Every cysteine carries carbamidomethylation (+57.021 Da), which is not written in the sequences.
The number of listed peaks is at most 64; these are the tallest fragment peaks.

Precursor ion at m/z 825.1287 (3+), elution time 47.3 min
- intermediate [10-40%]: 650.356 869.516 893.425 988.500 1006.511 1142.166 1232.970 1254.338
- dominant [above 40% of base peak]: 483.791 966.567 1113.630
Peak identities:
  869.516 y8
  966.567 y9
  483.791 y9^2+
  1113.630 y10
  893.425 b8
  1006.511 b9
  988.500 b9-H2O
  650.356 int. PPNVEI
Match: LTAEYSDLLLQIFPPNVEILGK
Conf.: 0.60
Precursor neutral mass: 2472.364 Da

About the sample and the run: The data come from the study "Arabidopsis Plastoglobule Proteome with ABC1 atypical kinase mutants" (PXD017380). Source species: Arabidopsis thaliana. Experimental condition: strain: Col-0; time: 2.5 weeks growth; medium: soil, 16 hour photoperiod. Digestion was done with trypsin. Acquisition instrument: Q Exactive.